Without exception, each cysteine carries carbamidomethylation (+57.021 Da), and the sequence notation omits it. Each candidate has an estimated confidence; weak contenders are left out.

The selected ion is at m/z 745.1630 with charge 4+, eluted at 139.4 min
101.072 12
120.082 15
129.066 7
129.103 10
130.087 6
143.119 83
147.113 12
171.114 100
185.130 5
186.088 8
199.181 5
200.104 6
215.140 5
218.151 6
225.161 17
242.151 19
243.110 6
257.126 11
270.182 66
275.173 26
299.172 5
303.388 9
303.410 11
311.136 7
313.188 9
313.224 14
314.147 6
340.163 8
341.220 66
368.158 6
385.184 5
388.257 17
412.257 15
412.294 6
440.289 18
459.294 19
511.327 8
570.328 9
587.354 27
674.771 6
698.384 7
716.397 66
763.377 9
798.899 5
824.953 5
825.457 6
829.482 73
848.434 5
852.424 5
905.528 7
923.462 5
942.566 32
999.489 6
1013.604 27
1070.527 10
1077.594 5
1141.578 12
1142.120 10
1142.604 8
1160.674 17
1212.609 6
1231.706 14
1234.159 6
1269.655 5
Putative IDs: {"AVVAVAGQGAAASN(deam)HKEALAFAILEQALGAK": "toss-up", "AVVAVAGQ(deam)GAAASNHKEALAFAILEQALGAK": "long shot"}
The doubt is over which residue is modified.
Precursor neutral mass: 2976.623 Da
Identified fragments (best match): 101.072 = Q immonium | 120.082 = F immonium | 129.066 = internal AG | 129.103 = y1-H2O | 130.087 = y1-NH3 | 143.119 = a2 | 147.113 = y1 | 171.114 = b2 | 185.130 = internal AL | 186.088 = internal GQ | 200.104 = internal QA | 218.151 = y2 | 242.151 = internal AVA | 243.110 = internal GQG | 257.126 = internal AGQ | 270.182 = b3 | 275.173 = y3 | 299.172 = internal AVAG | 313.188 = internal QAL | 313.224 = a4 | 314.147 = internal AGQG | 341.220 = b4 | 388.257 = y4 | 412.294 = a5 | 440.289 = b5 | 459.294 = y5 | 511.327 = b6 | 570.328 = y6-NH3 | 587.354 = y6 | 698.384 = y7-H2O | 716.397 = y7 | 829.482 = y8 | 905.528 = y17 2+ | 942.566 = y9 | 1013.604 = y10 | 1077.594 = y21 2+ | 1160.674 = y11 | 1231.706 = y12 | 1234.159 = y25 2+

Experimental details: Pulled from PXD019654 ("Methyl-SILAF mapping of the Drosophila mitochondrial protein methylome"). Sample organism: Drosophila melanogaster. Proteins were cut into peptides with trypsin. Fragmentation technique: HCD.